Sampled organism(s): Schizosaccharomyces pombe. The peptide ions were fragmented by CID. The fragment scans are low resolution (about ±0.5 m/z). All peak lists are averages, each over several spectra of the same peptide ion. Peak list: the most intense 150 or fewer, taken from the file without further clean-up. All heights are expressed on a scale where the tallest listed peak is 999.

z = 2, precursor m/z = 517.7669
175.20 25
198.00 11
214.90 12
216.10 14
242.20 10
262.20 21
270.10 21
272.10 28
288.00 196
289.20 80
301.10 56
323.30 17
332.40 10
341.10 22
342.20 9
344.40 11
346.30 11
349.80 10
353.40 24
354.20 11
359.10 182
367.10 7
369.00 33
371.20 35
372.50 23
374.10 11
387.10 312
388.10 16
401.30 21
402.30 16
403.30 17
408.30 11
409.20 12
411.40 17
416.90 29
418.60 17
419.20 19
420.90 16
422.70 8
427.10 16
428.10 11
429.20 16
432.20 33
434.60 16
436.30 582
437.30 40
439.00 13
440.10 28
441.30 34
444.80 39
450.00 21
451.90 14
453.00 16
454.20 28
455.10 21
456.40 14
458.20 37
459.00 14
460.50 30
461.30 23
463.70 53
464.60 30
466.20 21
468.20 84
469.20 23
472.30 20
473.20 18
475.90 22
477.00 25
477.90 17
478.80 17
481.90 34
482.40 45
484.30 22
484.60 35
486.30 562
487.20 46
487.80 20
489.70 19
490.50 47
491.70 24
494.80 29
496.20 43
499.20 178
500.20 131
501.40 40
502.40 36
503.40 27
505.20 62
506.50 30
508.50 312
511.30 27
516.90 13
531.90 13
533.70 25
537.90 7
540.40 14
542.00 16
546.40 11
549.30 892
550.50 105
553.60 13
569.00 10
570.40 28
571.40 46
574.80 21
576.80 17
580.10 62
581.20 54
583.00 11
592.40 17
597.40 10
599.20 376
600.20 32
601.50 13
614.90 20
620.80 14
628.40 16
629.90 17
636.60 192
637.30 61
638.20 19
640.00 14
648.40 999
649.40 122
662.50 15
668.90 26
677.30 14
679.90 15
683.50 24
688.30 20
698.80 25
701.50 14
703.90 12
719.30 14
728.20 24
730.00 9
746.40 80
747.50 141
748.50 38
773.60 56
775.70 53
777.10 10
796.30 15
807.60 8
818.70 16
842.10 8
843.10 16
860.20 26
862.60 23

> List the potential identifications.
- DGDVVIFNR (99%)

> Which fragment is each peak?
y_1 (175.20) | b_3-H2O (270.10) | b_3 (288.00) | y_2 (289.20) | a_4 (359.10) | b_4 (387.10) | b_4 iso1 (388.10) | y_3 (436.30) | y_3 iso1 (437.30) | b_5-H2O (468.20) | b_5-H2O iso1 (469.20) | b_5 (486.30) | b_5 iso1 (487.20) | precursor-H2O^2+ (508.50) | y_4 (549.30) | b_6 (599.20) | b_6 iso1 (600.20) | y_5 (648.40) | y_5 iso1 (649.40) | b_7 (746.40) | y_6 (747.50) | y_6 iso1 (748.50)

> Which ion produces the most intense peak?
It is y_5 at m/z 648.40: the last 5 residues (VIFNR), charge 1+.

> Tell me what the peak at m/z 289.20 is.
The peak at m/z 289.20 belongs to y_2, i.e. the last 2 residues (NR), charge 1+.

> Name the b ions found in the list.
b3, b4, b5, b6 and b7.